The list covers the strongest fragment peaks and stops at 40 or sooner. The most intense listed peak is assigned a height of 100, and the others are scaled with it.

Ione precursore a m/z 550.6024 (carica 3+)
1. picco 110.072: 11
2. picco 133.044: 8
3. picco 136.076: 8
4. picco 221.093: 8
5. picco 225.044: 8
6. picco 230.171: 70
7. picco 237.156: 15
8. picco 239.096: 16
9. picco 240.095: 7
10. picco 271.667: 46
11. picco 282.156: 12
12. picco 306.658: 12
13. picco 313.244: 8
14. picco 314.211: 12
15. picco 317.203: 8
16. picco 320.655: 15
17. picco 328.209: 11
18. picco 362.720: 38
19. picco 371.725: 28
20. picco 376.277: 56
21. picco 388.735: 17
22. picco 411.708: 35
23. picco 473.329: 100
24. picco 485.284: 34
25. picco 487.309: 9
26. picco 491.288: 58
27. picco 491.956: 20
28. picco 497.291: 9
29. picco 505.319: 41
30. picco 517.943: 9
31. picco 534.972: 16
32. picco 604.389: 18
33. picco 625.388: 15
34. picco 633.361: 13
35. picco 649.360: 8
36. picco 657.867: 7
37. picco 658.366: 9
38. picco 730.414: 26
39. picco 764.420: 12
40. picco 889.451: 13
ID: [+229.1629]-SRS[+79.9663]IS[+79.9663]PC[+57.0215]PK[+229.1629], secure, 99%
Chemical formula: C58[13C]8H116N16[15N]2O24P2S
Precursor mass error: +2.3 ppm
Matched intensity: 48%
Cleavages seen: 7 of 8
What each peak is: 376.277: y1; 473.329: y2; 633.361: y3; 730.414: y4; 317.203: b1; 237.156: b2++; 320.655: b3++; 271.667: b3-H3PO4++; 328.209: b4-H3PO4++; 411.708: b5-H3PO4++; 517.943: p-H3PO4+++; 133.044: imm(C(cam)); 230.171: intact tag

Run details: The sample under study is from Mus musculus. The sample: strain: C57BL/6J; material: pancreatic islets.